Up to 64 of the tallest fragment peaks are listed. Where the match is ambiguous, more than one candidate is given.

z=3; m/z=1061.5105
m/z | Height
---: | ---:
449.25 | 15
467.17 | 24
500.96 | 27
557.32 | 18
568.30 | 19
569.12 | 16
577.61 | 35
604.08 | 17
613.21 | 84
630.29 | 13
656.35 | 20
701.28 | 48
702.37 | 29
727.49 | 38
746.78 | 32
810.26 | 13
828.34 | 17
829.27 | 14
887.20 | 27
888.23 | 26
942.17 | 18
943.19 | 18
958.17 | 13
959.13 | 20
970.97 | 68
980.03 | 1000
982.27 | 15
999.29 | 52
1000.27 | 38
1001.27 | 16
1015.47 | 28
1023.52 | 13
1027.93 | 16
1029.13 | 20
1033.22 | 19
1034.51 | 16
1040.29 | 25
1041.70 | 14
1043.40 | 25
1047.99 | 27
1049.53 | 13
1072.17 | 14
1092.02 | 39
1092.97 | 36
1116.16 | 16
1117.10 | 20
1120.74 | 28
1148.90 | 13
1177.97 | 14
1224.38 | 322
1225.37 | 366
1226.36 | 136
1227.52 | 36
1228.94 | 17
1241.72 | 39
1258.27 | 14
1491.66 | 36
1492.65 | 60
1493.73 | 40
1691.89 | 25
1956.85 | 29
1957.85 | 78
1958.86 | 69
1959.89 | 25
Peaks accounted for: 613.21 (y4-NH3); 701.28 (y5); 702.37 (y5 13C); 727.49 (b5); 887.20 (y6); 1043.40 (y19(2+)); 1092.02 (y20(2+)); 1120.74 (y21(2+)); 1224.38 (b12); 1491.66 (y12); 1957.85 (y17); 1958.86 (y17 13C)
Proposed peptide: (tmt)-QAQVATGGGPGAPPGSQPDYSAAWAEYYR isolated at M+1
Conf.: 50%
Could also be: (tmt)-QAQVATGGGPGAPPGSQ(deam)PDYSAAWAEYYR - 30%
The extra dalton could be deamidation or an isotope peak.

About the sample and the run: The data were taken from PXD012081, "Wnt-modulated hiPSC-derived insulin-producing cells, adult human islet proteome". In terms of species, the sample is from Homo sapiens. Conditions of this sample: run type: fraction series; material: hiPSC-derived pancreatic endocrine cells and adult pancreatic islets (mixed in TMT pool); extract: basic pH reversed-phase peptide fraction. Digestion was done with trypsin. Spectra were acquired by CID fragmentation; the instrument was Orbitrap Fusion. Fragment tolerance: 0.5 m/z.